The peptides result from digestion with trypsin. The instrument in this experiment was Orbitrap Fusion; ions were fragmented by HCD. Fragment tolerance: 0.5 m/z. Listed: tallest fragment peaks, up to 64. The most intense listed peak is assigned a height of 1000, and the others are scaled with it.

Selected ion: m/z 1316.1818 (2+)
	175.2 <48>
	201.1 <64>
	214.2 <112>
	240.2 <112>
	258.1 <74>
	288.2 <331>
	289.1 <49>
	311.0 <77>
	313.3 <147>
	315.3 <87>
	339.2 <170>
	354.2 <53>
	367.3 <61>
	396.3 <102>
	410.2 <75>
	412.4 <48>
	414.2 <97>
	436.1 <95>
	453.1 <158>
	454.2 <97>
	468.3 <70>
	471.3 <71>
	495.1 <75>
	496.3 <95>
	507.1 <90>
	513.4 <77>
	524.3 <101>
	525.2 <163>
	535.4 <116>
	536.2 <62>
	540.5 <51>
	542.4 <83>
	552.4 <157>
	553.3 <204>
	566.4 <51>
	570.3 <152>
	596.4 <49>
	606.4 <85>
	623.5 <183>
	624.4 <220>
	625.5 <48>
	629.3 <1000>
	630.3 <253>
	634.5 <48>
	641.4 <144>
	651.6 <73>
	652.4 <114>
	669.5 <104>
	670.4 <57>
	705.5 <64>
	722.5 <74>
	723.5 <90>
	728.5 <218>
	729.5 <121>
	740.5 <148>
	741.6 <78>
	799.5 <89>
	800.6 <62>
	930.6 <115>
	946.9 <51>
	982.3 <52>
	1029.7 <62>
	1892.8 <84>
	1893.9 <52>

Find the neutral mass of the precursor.
2630.349 Da, the result of (m/z minus 1.00728) times 2.

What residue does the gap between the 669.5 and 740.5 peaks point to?
Delta = 71.0; match: alanine (A) (residue mass 71.0).

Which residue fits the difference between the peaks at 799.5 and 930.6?
The residue matching the gap of 131.1 is methionine (M), residue mass 131.0.

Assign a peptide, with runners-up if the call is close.
GVTVNVVAPGYIATEMVMAVPEDIR
Estimated confidence: 0.99

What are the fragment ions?
175.2 [y1] | 288.2 [y2] | 629.3 [y5] | 728.5 [y6] | 799.5 [y7] | 930.6 [y8] | 982.3 [y18²⁺] | 258.1 [b3] | 471.3 [b5] | 570.3 [b6] | 669.5 [b7] | 740.5 [b8] | 240.2 [b3-H2O] | 339.2 [b4-H2O] | 552.4 [b6-H2O] | 553.3 [b6-NH3] | 651.6 [b7-H2O] | 652.4 [b7-NH3] | 722.5 [b8-H2O] | 723.5 [b8-NH3] | 542.4 [a6] | 641.4 [a7] | 630.3 [y5 M+1] | 670.4 [b7 M+1] | 729.5 [y6 M+1] | 741.6 [b8 M+1]

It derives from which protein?
Acetoacetyl-CoA reductase (phaB, Q9API9), residues 171 to 195; it is shared, with other genes numbering 1.

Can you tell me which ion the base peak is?
The ion y5 accounts for m/z 629.3: the last 5 residues (PEDIR), charge 1+.

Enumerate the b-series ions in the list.
b3, b5, b6, b7 and b8.

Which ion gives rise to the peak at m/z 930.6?
The peak at m/z 930.6 is y8: the last 8 residues (MAVPEDIR), charge 1+.